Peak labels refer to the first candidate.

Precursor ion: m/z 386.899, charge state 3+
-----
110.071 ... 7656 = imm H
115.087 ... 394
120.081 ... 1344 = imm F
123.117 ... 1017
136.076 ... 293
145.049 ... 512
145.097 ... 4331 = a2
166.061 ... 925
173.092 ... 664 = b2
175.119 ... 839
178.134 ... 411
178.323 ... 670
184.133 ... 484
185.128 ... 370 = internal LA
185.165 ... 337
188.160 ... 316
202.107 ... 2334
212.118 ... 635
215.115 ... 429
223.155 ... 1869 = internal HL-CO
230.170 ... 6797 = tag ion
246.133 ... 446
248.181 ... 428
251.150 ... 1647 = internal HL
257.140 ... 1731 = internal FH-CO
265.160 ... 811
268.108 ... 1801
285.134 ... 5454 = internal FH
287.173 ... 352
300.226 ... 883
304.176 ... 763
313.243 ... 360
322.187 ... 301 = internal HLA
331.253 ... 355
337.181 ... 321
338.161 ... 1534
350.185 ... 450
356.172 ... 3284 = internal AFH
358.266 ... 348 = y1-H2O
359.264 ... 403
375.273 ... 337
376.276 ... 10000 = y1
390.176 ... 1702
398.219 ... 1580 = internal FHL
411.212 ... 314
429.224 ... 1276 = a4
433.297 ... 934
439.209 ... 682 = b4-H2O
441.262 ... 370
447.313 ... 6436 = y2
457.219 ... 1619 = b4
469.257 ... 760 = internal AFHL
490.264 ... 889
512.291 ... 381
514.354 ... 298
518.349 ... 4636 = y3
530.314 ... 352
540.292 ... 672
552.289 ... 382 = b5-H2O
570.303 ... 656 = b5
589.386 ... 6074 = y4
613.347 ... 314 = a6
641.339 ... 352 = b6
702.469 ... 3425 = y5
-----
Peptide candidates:
1. TAFHLAAAK(tmt) (near certain, 99%)
Modifications: a TMT 6/10/11-plex tag on K9; Calculated monoisotopic mass: 1157.6760 Da; Bonds covered: 6 of 8; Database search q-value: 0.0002; Protein: Ankycorbin (RAI14, Q9P0K7); Protein positions: 55-63; Organism: Homo sapiens; Observed mass: 1157.675 Da; Order not shown by the fragments: T1-A2, F3-H4

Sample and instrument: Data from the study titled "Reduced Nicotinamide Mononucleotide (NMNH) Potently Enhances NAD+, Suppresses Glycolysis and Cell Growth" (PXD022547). The biological material was derived from Homo sapiens. The sample: material: cultured cells. Enzyme used for proteolysis: trypsin. Mass spectrometer Orbitrap Fusion Lumos, fragmentation HCD.